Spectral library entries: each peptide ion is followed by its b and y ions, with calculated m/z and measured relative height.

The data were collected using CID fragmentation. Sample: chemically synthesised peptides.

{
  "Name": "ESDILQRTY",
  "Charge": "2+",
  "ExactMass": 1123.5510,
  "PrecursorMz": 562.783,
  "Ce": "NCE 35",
  "mz_values": [182.08, 217.08, 283.13, 284.15, 332.11, 340.69, 397.23, 421.72, 439.23, 445.19, 454.75, 472.25, 498.26, 567.29, 680.37, 686.34, 793.46, 842.44, 908.48, 943.48],
  "intensity_values": [150, 20, 250, 40, 90, 20, 40, 50, 950, 150, 80, 280, 30, 110, 1000, 130, 80, 180, 120, 150],
  "annotation": ["y1", "b2", "y2", "y4 2+", "b3", "y5 2+", "y6 2+", "b7 2+", "y3", "b4", "y7 2+", "b8 2+", "y8 2+", "y4", "y5", "b6", "y6", "b7", "y7", "b8"]
}

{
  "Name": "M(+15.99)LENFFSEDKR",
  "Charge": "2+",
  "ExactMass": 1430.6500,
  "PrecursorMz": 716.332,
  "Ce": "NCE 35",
  "mz_values": [261.13, 303.21, 390.17, 391.20, 418.24, 504.21, 521.75, 547.28, 586.27, 629.28, 634.32, 642.81, 651.28, 781.38, 798.35, 885.38, 928.45, 1014.42, 1042.50, 1129.45, 1171.54, 1257.55, 1284.62],
  "intensity_values": [130, 1000, 210, 70, 110, 80, 90, 90, 330, 30, 520, 120, 340, 720, 100, 40, 330, 50, 560, 580, 290, 50, 20],
  "annotation": ["b2", "y2", "b3", "y6 2+", "y3", "b4", "y8 2+", "y4", "y9 2+", "b10 2+", "y5", "y10 2+", "b5", "y6", "b6", "b7", "y7", "b8", "y8", "b9", "y9", "b10", "y10"]
}

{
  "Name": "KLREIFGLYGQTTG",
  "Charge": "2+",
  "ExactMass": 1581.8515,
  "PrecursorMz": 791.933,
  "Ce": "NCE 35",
  "mz_values": [242.19, 278.13, 398.29, 406.19, 422.76, 463.21, 479.30, 527.33, 560.83, 589.34, 626.28, 640.41, 653.37, 671.34, 703.89, 727.89, 739.36, 754.42, 787.48, 844.50, 943.45, 957.59, 1056.54, 1120.65, 1177.67, 1185.58, 1305.73, 1341.68, 1454.76],
  "intensity_values": [30, 50, 70, 20, 10, 40, 30, 90, 80, 70, 260, 400, 600, 60, 710, 130, 100, 980, 70, 140, 220, 1000, 60, 740, 210, 30, 240, 60, 80],
  "annotation": ["b2", "y3", "b3", "y4", "b7 2+", "y5", "b8 2+", "b4", "b9 2+", "b10 2+", "y6", "b5", "b11 2+", "y12 2+", "b12 2+", "y13 2+", "y7", "b13 2+", "b6", "b7", "y9", "b8", "y10", "b9", "b10", "y11", "b11", "y12", "y13"]
}

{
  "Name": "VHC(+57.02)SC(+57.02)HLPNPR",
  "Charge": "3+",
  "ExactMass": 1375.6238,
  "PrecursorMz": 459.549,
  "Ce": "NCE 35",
  "mz_values": [237.13, 242.60, 272.17, 298.68, 367.21, 386.21, 391.15, 397.17, 447.69, 483.27, 484.20, 490.74, 553.24, 570.76, 596.35, 639.28, 644.23, 733.41, 781.29, 894.37],
  "intensity_values": [230, 40, 20, 40, 210, 20, 530, 30, 850, 1000, 270, 70, 30, 980, 120, 90, 30, 20, 110, 10],
  "annotation": ["b2", "b4 2+", "y2", "y5 2+", "y6 2+", "y3", "b6 2+", "b3", "b7 2+", "y4", "b4", "y8 2+", "b9 2+", "y9 2+", "y5", "y10 2+", "b5", "y6", "b6", "b7"]
}

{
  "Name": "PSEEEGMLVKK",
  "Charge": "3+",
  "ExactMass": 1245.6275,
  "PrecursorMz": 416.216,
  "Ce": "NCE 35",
  "mz_values": [147.11, 185.09, 244.18, 275.21, 309.70, 314.13, 338.21, 374.28, 402.74, 443.18, 467.26, 487.36, 531.78, 550.77, 572.22, 575.29, 618.40, 629.24, 675.42, 760.28, 972.43],
  "intensity_values": [86, 743, 143, 86, 86, 57, 400, 400, 114, 143, 114, 543, 200, 200, 114, 1000, 57, 286, 57, 143, 29],
  "annotation": ["y1", "b2", "y4 2+", "y2", "y5 2+", "b3", "y6 2+", "y3", "y7 2+", "b4", "y8 2+", "y4", "y9 2+", "b10 2+", "b5", "y10 2+", "y5", "b6", "y6", "b7", "b9"]
}

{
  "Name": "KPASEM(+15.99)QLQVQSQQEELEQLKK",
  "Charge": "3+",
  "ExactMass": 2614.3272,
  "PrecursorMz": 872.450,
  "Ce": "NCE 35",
  "mz_values": [275.21, 384.22, 388.29, 451.23, 508.78, 513.27, 515.26, 516.35, 564.79, 572.81, 628.82, 636.84, 645.39, 660.30, 672.33, 680.36, 736.36, 744.39, 758.48, 788.36, 793.92, 800.39, 857.95, 864.91, 887.52, 901.44, 914.49, 929.44, 978.52, 985.98, 1016.56, 1029.50, 1050.50, 1052.04, 1114.53, 1116.56, 1128.57, 1144.62, 1160.08, 1171.07, 1195.60, 1235.12, 1244.12, 1256.63, 1272.68, 1343.66, 1359.71, 1471.72, 1487.77, 1586.84],
  "intensity_values": [67, 33, 167, 67, 67, 100, 67, 367, 233, 67, 100, 67, 400, 200, 100, 733, 233, 300, 633, 200, 500, 100, 167, 100, 500, 500, 200, 133, 67, 133, 767, 700, 133, 233, 133, 100, 1000, 467, 834, 167, 733, 333, 800, 433, 233, 200, 700, 200, 233, 100],
  "annotation": ["y2", "b4", "y3", "b8 2+", "y8 2+", "b5", "b9 2+", "y4", "b10 2+", "y9 2+", "b11 2+", "y10 2+", "y5", "b6", "b12 2+", "y11 2+", "b13 2+", "y12 2+", "y6", "b7", "y13 2+", "b14 2+", "y14 2+", "b15 2+", "y7", "b8", "y15 2+", "b16 2+", "y16 2+", "b17 2+", "y8", "b9", "b18 2+", "y17 2+", "b19 2+", "y18 2+", "b10", "y9", "y19 2+", "b20 2+", "y20 2+", "b21 2+", "y21 2+", "b11", "y10", "b12", "y11", "b13", "y12", "y13"]
}

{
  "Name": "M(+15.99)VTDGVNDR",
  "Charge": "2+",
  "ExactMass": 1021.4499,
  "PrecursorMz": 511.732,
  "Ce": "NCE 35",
  "mz_values": [175.12, 247.11, 290.15, 348.16, 388.68, 404.19, 463.19, 503.26, 560.28, 619.28, 675.31, 733.32, 776.35, 848.35, 875.42],
  "intensity_values": [30, 270, 30, 120, 20, 250, 110, 320, 260, 70, 310, 10, 1000, 30, 30],
  "annotation": ["y1", "b2", "y2", "b3", "y7 2+", "y3", "b4", "y4", "y5", "b6", "y6", "b7", "y7", "b8", "y8"]
}

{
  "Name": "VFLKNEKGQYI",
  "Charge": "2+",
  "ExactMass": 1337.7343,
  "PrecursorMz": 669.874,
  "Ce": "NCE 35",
  "mz_values": [247.14, 295.17, 360.23, 423.22, 426.22, 458.77, 480.25, 488.32, 490.26, 522.80, 546.81, 602.37, 604.33, 608.34, 620.34, 731.41, 737.38, 851.43, 859.50, 916.53, 979.52, 1044.58, 1092.60, 1207.65],
  "intensity_values": [550, 360, 210, 20, 10, 30, 50, 90, 190, 180, 830, 170, 450, 250, 620, 250, 160, 1000, 310, 80, 560, 360, 370, 10],
  "annotation": ["b2", "y2", "b3", "y3", "y7 2+", "b8 2+", "y4", "b4", "y8 2+", "b9 2+", "y9 2+", "b5", "b10 2+", "y5", "y10 2+", "b6", "y6", "y7", "b7", "b8", "y8", "b9", "y9", "b10"]
}

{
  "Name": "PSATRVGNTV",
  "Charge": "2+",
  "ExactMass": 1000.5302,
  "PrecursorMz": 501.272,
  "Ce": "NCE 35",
  "mz_values": [185.09, 219.13, 256.13, 257.14, 333.18, 335.19, 357.18, 390.20, 392.21, 409.23, 442.73, 452.75, 489.27, 513.28, 612.35, 645.37, 669.37, 746.42, 783.41, 817.45, 884.46, 904.48],
  "intensity_values": [206, 124, 52, 21, 52, 21, 41, 52, 217, 41, 1000, 31, 196, 351, 330, 175, 144, 330, 227, 855, 82, 598],
  "annotation": ["b2", "y2", "b3", "b5 2+", "y3", "b7 2+", "b4", "y4", "b8 2+", "y8 2+", "b9 2+", "y9 2+", "y5", "b5", "b6", "y6", "b7", "y7", "b8", "y8", "b9", "y9"]
}

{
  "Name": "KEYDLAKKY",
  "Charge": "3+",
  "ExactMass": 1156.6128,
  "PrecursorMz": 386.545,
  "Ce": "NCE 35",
  "mz_values": [182.08, 211.11, 219.64, 255.16, 310.18, 311.70, 360.68, 369.21, 421.21, 438.27, 450.74, 488.78, 509.31, 515.27, 536.24, 622.39, 649.32, 737.42, 848.45],
  "intensity_values": [60, 10, 10, 40, 60, 1000, 10, 20, 10, 100, 140, 460, 100, 410, 210, 20, 10, 20, 20],
  "annotation": ["y1", "b3 2+", "y3 2+", "y4 2+", "y2", "y5 2+", "b6 2+", "y6 2+", "b3", "y3", "y7 2+", "b8 2+", "y4", "y8 2+", "b4", "y5", "b5", "y6", "b7"]
}

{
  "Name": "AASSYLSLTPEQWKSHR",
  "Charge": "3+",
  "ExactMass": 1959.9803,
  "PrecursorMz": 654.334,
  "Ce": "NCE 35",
  "mz_values": [480.21, 485.75, 534.27, 584.80, 593.29, 641.34, 680.33, 684.85, 741.40, 793.41, 822.93, 866.44, 894.46, 909.96, 945.48],
  "intensity_values": [70, 10, 220, 570, 90, 170, 20, 850, 1000, 40, 340, 300, 40, 720, 20],
  "annotation": ["b5", "y7 2+", "y8 2+", "y9 2+", "b6", "y10 2+", "b7", "y11 2+", "y12 2+", "b8", "y13 2+", "y14 2+", "b9", "y15 2+", "y16 2+"]
}

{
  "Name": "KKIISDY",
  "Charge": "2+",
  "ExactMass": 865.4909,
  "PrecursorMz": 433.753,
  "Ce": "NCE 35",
  "mz_values": [182.08, 257.20, 297.11, 343.22, 369.71, 370.28, 384.14, 483.37, 497.22, 570.40, 610.31, 685.42, 738.40],
  "intensity_values": [1000, 77, 385, 769, 115, 192, 346, 423, 115, 231, 77, 769, 269],
  "annotation": ["y1", "b2", "y2", "b6 2+", "y6 2+", "b3", "y3", "b4", "y4", "b5", "y5", "b6", "y6"]
}

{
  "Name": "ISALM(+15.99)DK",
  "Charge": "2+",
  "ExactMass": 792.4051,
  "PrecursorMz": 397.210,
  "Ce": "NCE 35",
  "mz_values": [147.11, 201.12, 262.14, 272.16, 297.15, 340.67, 385.24, 409.18, 522.26, 532.28, 593.30, 647.31, 680.33],
  "intensity_values": [10, 310, 20, 20, 20, 10, 20, 60, 150, 30, 1000, 10, 580],
  "annotation": ["y1", "b2", "y2", "b3", "y5 2+", "y6 2+", "b4", "y3", "y4", "b5", "y5", "b6", "y6"]
}